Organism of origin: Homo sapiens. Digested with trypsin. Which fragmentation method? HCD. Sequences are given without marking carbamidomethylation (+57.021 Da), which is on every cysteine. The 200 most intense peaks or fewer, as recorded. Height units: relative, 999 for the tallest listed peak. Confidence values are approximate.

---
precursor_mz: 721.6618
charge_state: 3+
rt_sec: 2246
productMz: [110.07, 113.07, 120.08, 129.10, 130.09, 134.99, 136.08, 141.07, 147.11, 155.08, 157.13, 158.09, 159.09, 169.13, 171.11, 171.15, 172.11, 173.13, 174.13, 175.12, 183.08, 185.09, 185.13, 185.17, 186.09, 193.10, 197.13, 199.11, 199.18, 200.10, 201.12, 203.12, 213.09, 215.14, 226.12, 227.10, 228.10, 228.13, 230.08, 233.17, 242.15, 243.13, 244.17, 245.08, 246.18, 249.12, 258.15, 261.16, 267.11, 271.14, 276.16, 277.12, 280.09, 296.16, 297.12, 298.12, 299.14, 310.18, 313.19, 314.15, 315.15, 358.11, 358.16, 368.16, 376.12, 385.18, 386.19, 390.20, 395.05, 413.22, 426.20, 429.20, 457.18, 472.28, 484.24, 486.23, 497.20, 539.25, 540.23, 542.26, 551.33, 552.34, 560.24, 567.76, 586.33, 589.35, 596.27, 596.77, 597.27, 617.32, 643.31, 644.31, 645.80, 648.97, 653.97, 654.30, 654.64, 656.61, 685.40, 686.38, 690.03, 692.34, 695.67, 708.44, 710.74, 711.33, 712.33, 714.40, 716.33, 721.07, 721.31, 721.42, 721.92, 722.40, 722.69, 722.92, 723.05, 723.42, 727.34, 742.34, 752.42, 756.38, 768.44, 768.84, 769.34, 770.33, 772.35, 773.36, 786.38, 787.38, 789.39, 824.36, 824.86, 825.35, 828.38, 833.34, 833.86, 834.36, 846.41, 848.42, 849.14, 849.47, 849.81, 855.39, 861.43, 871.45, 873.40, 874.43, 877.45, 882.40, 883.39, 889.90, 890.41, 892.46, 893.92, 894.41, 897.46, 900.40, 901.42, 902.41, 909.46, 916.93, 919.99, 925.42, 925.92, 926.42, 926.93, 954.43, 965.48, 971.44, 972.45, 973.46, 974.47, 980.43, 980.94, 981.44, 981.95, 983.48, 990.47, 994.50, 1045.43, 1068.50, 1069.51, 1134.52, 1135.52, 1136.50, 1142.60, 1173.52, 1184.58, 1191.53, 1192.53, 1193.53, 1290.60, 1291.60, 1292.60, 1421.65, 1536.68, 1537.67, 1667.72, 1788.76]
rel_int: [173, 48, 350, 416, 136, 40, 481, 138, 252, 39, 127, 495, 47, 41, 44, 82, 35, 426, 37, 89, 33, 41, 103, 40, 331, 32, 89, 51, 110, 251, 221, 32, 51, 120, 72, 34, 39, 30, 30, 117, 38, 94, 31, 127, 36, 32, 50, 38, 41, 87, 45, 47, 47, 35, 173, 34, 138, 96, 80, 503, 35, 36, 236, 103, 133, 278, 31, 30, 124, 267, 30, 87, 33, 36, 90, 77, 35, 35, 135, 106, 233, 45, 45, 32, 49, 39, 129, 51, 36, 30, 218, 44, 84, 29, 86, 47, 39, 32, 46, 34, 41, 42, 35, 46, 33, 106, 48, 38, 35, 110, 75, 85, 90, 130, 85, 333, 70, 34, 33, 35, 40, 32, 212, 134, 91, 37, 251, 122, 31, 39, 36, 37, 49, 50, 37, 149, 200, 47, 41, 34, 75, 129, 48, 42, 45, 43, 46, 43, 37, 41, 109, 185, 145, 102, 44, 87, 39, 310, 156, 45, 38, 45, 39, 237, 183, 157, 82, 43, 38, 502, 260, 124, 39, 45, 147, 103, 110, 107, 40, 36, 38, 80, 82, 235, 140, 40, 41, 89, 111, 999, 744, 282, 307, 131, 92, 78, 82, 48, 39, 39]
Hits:
1. NAQAIEDMVGYAQETQ[+0.9840]HEK	very strong, 99%
Mods: deamidation on Q16 | Molecular formula: C90H139N25O35S | Precursor error: +2.3 ppm | Explained intensity: 58% | Source protein: 26S proteasome non-ATPase regulatory subunit 1 (PSMD1, Q99460) | Residues: 525-543 | Species: Homo sapiens
Assigned peaks:
- 147.11: y1
- 276.16: y2
- 413.22: y3
- 542.26: y4
- 643.31: y5
- 772.35: y6
- 900.40: y7
- 971.44: y8
- 486.23: y8²⁺
- 1134.52: y9
- 567.76: y9²⁺
- 1191.53: y10
- 596.27: y10²⁺
- 1290.60: y11
- 645.80: y11²⁺
- 1421.65: y12
- 711.33: y12²⁺
- 1536.68: y13
- 768.84: y13²⁺
- 889.90: y15²⁺
- 925.42: y16²⁺
- 186.09: b2
- 314.15: b3
- 385.18: b4
- 742.34: b7
- 129.10: y1-H2O
- 130.09: y1-NH3
- 258.15: y2-H2O
- 882.40: y7-H2O
- 883.39: y7-NH3
- 1173.52: y10-H2O
- 824.36: y14-H2O²⁺
- 980.94: y17-NH3²⁺
- 297.12: b3-NH3
- 368.16: b4-NH3
- 954.43: b9-H2O
- 158.09: a2
- 157.13: AI-CO internal
- 172.11: AQ-CO internal
- 185.13: AI internal
- 200.10: AQ internal
- 215.14: IE-CO internal
- 243.13: IE internal
- 245.08: ED internal
- 267.11: Q[+0.9840]H internal
- 271.14: AQA internal
- 313.19: QAI internal
- 358.11: EDM-H2O internal
- 358.16: IED internal
- 376.12: EDM internal
- 429.20: AIED internal
- 497.20: ETQ[+0.9840]H internal
- 110.07: H immonium
- 136.08: Y immonium
- 298.12: b3-NH3 M+1
- 315.15: b3 M+1
- 386.19: b4 M+1
- 596.77: y10²⁺ M+1
- 597.27: y10²⁺ M+2
- 644.31: y5 M+1
- 769.34: y13²⁺ M+1
- 773.36: y6 M+1
- 824.86: y14-H2O²⁺ M+1
- 925.92: y16²⁺ M+1
- 926.42: y16²⁺ M+2
- 972.45: y8 M+1
- 981.44: y17-NH3²⁺ M+1
- 1135.52: y9 M+1
- 1192.53: y10 M+1
- 1193.53: y10 M+2
- 1291.60: y11 M+1
- 1292.60: y11 M+2